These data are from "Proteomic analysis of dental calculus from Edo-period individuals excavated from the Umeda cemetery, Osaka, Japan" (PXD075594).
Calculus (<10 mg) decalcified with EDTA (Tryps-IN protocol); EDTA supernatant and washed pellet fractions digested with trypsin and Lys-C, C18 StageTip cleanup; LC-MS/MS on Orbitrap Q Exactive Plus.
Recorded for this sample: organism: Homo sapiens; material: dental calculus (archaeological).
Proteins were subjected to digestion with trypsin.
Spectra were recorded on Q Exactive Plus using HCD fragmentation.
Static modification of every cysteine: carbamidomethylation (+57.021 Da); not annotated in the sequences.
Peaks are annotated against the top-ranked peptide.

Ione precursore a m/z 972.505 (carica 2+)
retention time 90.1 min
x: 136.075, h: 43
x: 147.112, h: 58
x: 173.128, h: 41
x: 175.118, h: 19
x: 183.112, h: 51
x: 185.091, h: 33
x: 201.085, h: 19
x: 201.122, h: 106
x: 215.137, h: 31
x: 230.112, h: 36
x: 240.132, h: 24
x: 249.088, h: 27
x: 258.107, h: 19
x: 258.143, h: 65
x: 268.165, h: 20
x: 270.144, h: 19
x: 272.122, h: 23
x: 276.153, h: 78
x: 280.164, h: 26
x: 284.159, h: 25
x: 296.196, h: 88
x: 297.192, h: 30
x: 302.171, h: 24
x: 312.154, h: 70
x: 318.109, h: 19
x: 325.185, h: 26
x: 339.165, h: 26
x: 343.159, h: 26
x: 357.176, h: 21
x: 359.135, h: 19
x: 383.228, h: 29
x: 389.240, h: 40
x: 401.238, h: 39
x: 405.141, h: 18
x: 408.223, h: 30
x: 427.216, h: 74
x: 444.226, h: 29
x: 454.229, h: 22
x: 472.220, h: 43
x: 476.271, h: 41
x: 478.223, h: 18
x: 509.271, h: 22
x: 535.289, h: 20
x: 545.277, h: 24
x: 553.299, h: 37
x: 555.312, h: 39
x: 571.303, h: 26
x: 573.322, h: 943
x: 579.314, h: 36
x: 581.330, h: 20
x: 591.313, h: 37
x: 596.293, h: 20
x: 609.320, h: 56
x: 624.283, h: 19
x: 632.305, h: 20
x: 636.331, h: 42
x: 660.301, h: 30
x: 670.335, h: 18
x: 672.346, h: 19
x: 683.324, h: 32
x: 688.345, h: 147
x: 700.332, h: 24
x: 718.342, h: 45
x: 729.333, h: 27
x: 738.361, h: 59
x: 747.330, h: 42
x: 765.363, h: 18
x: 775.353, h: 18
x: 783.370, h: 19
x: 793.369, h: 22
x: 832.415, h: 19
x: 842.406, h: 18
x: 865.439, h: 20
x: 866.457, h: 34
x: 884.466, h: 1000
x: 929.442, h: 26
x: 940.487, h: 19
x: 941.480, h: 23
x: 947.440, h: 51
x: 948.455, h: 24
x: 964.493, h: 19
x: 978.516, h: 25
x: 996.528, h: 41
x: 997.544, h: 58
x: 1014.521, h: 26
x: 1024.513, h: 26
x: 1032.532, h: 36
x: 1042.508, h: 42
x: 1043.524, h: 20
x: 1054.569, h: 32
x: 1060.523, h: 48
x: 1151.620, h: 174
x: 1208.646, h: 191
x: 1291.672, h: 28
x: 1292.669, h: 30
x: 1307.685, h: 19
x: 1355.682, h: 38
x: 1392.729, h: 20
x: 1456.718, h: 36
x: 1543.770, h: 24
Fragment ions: 147.112 y1 +K, 276.153 y2 +Q(+0.98), 389.240 y3 +I, 476.271 y4 +S, 573.322 y5 +P, 688.345 y6 +D, 884.466 y8 +PV, 997.544 y9 +I, 1054.569 y10 +G, 1151.620 y11 +P, 1208.646 y12 +G, 1355.682 y13 +M(+15.99), 1456.718 y14 +T, 1543.770 y15 +S, 201.122 b2 +VT, 401.238 b4 +LS, 793.369 b8, 947.440 b10 +PG, 1060.523 b11 +I, 258.143 y2-H2O, 555.312 y5-H2O, 670.335 y6-H2O, 866.457 y8-H2O, 1291.672 y13-CH4SO, 1392.729 y14-CH4SO, 183.112 b2-H2O, 296.196 b3-H2O, 383.228 b4-H2O, 571.303 b6-H2O, 672.346 b7-CH4SO, 718.342 b7-H2O, 775.353 b8-H2O, 929.442 b10-H2O, 996.528 b11-CH4SO, 1042.508 b11-H2O, 173.128 a2, 1032.532 a11, 185.091 internal PS, 215.137 internal TL, 249.088 internal TM(+15.99), 268.165 internal PGI, 284.159 internal TLS-H2O, 302.171 internal TLS, 312.154 internal PVD, 325.185 internal GPGI, 359.135 internal M(+15.99)GPG, 427.216 internal PSIQ(+0.98), 609.320 internal PVDPSI, 1292.669 y13-CH4SO iso1
Peptide: VTLSSTM(+15.99)GPGIPVDPSIQ(+0.98)K, probability 0.99
Modified residues: oxidation on M7 and deamidation on Q18
Elemental formula: C84H142N20O30S
Matched intensity: 76%
Bond coverage: 15 of 18
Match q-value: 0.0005
Neutral mass: 1942.995 Da
Order not shown by the fragments: V1-T2, L3-S4, P12-V13